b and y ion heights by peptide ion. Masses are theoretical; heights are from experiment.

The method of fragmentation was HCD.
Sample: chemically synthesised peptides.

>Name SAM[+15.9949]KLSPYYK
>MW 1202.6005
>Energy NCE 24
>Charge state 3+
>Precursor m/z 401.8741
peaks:
147.113 <130> (y_1)
159.076 <290> (b_2)
274.149 <40> (b_5^2)
285.650 <549> (y_4^2)
306.112 <40> (b_3)
310.176 <260> (y_2)
317.665 <220> (b_6^2)
329.166 <80> (y_5^2)
366.191 <30> (b_7^2)
434.207 <70> (b_4)
449.755 <70> (y_7^2)
473.239 <230> (y_3)
523.273 <999> (y_8^2)
547.291 <130> (b_5)
558.792 <460> (y_9^2)
570.292 <979> (y_4)
634.323 <170> (b_6)
657.324 <310> (y_5)
770.408 <150> (y_6)
894.439 <20> (b_8)
898.503 <60> (y_7)

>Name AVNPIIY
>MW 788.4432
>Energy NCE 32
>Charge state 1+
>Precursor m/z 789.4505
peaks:
171.113 <210> (b_2)
285.156 <999> (b_3)
295.165 <410> (y_2)
382.208 <659> (b_4)
495.293 <450> (b_5)
505.302 <460> (y_4)
608.377 <80> (b_6)

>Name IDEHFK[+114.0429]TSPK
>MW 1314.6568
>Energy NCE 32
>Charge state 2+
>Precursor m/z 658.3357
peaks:
147.113 <190> (y_1)
229.118 <220> (b_2)
244.166 <959> (y_2)
331.198 <290> (y_3)
432.245 <240> (y_4)
479.759 <649> (y_7^2)
495.220 <250> (b_4)
544.280 <500> (y_8^2)
585.283 <50> (b_9^2)
601.794 <739> (y_9^2)
642.288 <210> (b_5)
674.383 <849> (y_5)
821.452 <999> (y_6)
884.426 <170> (b_6)
958.510 <330> (y_7)
985.474 <100> (b_7)
1072.506 <250> (b_8)
1087.553 <230> (y_8)
1202.580 <210> (y_9)

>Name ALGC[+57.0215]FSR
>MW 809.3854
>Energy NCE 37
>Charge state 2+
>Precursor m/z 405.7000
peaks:
175.119 <180> (y_1)
185.128 <110> (b_2)
262.151 <80> (y_2)
285.129 <10> (y_4^2)
409.219 <180> (y_3)
569.250 <130> (y_4)
626.271 <999> (y_5)
739.356 <50> (y_6)

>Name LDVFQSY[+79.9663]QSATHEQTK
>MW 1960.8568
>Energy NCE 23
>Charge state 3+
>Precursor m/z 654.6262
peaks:
229.118 <220> (b_2)
248.160 <10> (y_2)
328.187 <220> (b_3)
475.255 <40> (b_4)
603.314 <30> (b_5)
636.766 <90> (y_10^2)
642.321 <40> (y_5)
680.282 <470> (y_11^2)
743.368 <30> (y_6)
744.312 <280> (y_12^2)
814.405 <30> (y_7)
817.846 <999> (y_13^2)
867.380 <490> (y_14^2)
901.437 <30> (y_8)
924.894 <310> (y_15^2)
1359.558 <20> (y_11)

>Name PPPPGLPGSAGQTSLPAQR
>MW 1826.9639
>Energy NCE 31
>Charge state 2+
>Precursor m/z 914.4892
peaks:
175.119 <30> (y_1)
195.113 <70> (b_2)
471.267 <40> (y_4)
559.324 <40> (b_6)
635.331 <80> (y_13^2)
768.910 <70> (y_16^2)
772.431 <10> (y_7)
817.436 <999> (y_17^2)
865.963 <490> (y_18^2)
957.511 <20> (y_9)
1028.548 <10> (y_10)
1172.602 <10> (y_12)
1269.655 <180> (y_13)
1439.760 <10> (y_15)
1536.813 <40> (y_16)
1633.866 <60> (y_17)

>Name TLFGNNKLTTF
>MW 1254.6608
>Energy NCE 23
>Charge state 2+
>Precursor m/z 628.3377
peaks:
166.086 <230> (y_1)
215.139 <629> (b_2)
267.134 <539> (y_2)
362.207 <130> (b_3)
368.182 <90> (y_3)
419.229 <30> (b_4)
444.751 <10> (b_8^2)
481.266 <40> (y_4)
495.274 <60> (b_9^2)
521.272 <879> (y_9^2)
533.272 <30> (b_5)
545.798 <130> (b_10^2)
577.814 <40> (y_10^2)
609.361 <40> (y_5)
647.315 <20> (b_6)
723.404 <70> (y_6)
775.410 <130> (b_7)
837.446 <80> (y_7)
888.494 <220> (b_8)
894.468 <450> (y_8)
989.541 <490> (b_9)
1041.536 <999> (y_9)
1090.589 <130> (b_10)

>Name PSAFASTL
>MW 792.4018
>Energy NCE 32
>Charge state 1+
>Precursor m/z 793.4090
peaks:
185.092 <280> (b_2)
233.150 <70> (y_2)
256.129 <999> (b_3)
320.182 <70> (y_3)
391.219 <30> (y_4)
403.198 <649> (b_4)
474.235 <470> (b_5)
538.287 <50> (y_5)
561.267 <200> (b_6)
662.314 <60> (b_7)

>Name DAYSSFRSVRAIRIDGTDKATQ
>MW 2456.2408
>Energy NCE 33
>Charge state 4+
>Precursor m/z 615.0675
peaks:
147.076 <999> (y_1)
187.071 <108> (b_2)
248.124 <405> (y_2)
541.630 <54> (b_14^3)
579.973 <459> (b_15^3)
585.289 <27> (b_10^2)
609.328 <54> (y_11^2)
632.662 <81> (b_17^3)
671.005 <540> (b_18^3)
677.349 <135> (b_12^2)
703.378 <54> (y_19^3)
713.703 <324> (b_19^3)
720.352 <54> (y_7)
737.382 <189> (b_20^3)
771.065 <162> (b_21^3)

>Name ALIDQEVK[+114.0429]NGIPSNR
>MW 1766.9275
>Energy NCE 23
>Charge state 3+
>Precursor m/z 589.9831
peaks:
175.119 <20> (y_1)
185.128 <130> (b_2)
237.127 <110> (y_4^2)
298.213 <40> (b_3)
376.194 <20> (y_3)
413.239 <30> (b_4)
473.247 <999> (y_4)
500.270 <70> (y_8^2)
541.298 <30> (b_5)
549.804 <30> (y_9^2)
563.299 <10> (b_9^2)
586.331 <20> (y_5)
591.809 <70> (b_10^2)
614.326 <30> (y_10^2)
643.352 <50> (y_6)
648.351 <60> (b_11^2)
670.341 <60> (b_6)
678.355 <30> (y_11^2)
735.868 <180> (y_12^2)
757.395 <70> (y_7)
769.409 <80> (b_7)
792.410 <310> (y_13^2)
1011.547 <20> (b_8)
1182.611 <50> (b_10)
1295.695 <30> (b_11)

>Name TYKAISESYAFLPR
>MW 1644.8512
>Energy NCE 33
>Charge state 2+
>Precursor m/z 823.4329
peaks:
175.119 <30> (y_1)
265.118 <90> (b_2)
272.172 <140> (y_2)
385.256 <70> (y_3)
393.213 <90> (b_3)
464.250 <460> (b_4)
532.324 <60> (y_4)
577.334 <110> (b_5)
603.361 <70> (y_5)
664.366 <20> (b_6)
691.377 <300> (y_12^2)
766.425 <90> (y_6)
772.909 <30> (y_13^2)
793.409 <20> (b_7)
853.457 <250> (y_7)
982.499 <210> (y_8)
1069.531 <999> (y_9)
1182.615 <649> (y_10)
1253.652 <769> (y_11)
1381.747 <140> (y_12)

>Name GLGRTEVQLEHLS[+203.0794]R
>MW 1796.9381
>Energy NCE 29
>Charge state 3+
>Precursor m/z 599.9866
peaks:
175.119 <210> (y_1)
228.134 <180> (b_3)
358.190 <559> (y_4^2)
421.230 <619> (b_8^2)
465.230 <190> (y_2)
578.314 <539> (y_3)
610.823 <589> (b_11^2)
614.326 <300> (b_6)
667.365 <290> (b_12^2)
713.394 <809> (b_7)
715.373 <989> (y_4)
841.453 <999> (b_8)
844.416 <829> (y_5)
954.537 <290> (b_9)
957.500 <270> (y_6)
1083.579 <799> (b_10)

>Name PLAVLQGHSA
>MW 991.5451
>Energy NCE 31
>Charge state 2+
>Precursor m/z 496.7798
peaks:
177.087 <90> (y_2)
211.144 <609> (b_2)
282.181 <629> (b_3)
314.146 <180> (y_3)
371.167 <330> (y_4)
381.250 <120> (b_4)
499.226 <190> (y_5)
612.310 <420> (y_6)
711.378 <210> (y_7)
782.416 <999> (y_8)
895.500 <350> (y_9)